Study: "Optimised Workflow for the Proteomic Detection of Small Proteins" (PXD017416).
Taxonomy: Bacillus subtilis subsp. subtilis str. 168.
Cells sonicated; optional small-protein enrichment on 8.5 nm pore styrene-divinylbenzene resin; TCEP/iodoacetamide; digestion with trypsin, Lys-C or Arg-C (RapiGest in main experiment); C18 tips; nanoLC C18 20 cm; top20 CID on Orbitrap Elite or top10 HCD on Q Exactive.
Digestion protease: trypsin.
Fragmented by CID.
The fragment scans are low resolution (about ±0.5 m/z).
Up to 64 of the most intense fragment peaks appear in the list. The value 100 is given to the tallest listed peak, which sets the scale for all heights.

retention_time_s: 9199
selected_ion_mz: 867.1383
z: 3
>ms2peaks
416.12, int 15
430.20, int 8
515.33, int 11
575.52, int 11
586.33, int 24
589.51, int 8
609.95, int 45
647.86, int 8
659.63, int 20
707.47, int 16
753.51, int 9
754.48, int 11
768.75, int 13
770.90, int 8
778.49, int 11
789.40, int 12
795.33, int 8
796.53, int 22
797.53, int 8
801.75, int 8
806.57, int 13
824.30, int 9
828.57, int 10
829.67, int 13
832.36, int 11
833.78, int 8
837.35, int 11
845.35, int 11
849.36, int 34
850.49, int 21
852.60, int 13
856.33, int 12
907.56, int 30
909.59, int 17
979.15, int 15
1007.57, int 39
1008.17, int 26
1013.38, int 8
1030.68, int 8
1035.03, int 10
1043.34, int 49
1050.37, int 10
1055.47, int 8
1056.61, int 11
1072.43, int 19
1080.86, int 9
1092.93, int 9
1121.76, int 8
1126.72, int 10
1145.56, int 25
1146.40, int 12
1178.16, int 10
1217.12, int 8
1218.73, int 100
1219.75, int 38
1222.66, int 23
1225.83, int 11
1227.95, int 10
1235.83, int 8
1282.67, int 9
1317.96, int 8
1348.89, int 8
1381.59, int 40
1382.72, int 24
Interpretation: [Carbamyl]-ISGDVAGNADILLVPTIEAGNILYK
Conf.: probable
Next best: none close
Modifications: carbamylation on the N-terminus
Formula: C116H191N29O38
Cleavages seen: 11 of 24
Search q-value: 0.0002
Protein's organism: Bacillus subtilis
Measured neutral mass: 2598.393 Da
Residues whose order the peaks leave open: I1-D4, N8-I11, T16-I17, G20-K25
Matched peaks:
m/z 707.47: y6
m/z 778.49: y7
m/z 907.56: y8
m/z 1121.76: y10
m/z 1218.73: y11
m/z 609.95: y11++
m/z 659.63: y12++
m/z 979.15: y18++
m/z 1007.57: y19++
m/z 1043.34: y20++
m/z 1092.93: y21++
m/z 416.12: b4
m/z 515.33: b5
m/z 586.33: b6
m/z 1056.61: b11
m/z 1282.67: b13
m/z 1219.75: y11 isotope